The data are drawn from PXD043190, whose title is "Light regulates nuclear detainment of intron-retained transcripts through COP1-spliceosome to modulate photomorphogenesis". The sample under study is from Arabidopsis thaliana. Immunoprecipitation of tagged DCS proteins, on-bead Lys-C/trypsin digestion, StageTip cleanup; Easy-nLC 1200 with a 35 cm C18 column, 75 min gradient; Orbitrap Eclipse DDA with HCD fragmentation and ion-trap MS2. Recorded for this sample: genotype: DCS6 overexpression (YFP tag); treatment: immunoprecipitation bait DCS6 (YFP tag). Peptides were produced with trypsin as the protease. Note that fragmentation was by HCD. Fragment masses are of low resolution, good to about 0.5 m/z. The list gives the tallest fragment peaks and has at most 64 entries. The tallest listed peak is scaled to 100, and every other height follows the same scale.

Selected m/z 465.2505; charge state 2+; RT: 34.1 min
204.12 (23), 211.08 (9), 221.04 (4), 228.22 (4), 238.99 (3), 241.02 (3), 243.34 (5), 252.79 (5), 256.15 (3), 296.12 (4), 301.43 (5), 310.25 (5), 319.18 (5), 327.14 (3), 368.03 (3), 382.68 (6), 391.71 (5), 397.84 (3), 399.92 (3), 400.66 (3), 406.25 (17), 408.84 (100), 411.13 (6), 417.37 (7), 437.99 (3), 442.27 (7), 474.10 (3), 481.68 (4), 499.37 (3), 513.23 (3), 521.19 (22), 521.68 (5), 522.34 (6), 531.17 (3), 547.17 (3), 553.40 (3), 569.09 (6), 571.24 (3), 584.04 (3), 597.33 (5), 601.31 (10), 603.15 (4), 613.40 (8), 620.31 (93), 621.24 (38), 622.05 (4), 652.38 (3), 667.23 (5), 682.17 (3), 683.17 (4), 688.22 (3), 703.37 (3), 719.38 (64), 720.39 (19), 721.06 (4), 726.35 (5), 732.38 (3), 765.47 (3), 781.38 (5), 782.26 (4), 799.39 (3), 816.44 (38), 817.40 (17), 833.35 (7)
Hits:
* LPVVDSDGK (high)
Mods: none | Precursor mass error: -0.1 ppm | Intensity explained: 69% | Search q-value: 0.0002
What each peak is:
- y2+, 204.12
- y3+, 319.18
- y4+, 406.25
- y5+, 521.19
- y6+, 620.31
- y7+, 719.38
- y8+, 816.44
- y8++, 408.84
- b2+, 211.08
- b3+, 310.25
- b7+, 726.35
- y8-NH3+, 799.39
- b8-H2O+, 765.47
- y6+ isotope, 621.24
- y7+ isotope, 720.39
- y8+ isotope, 817.40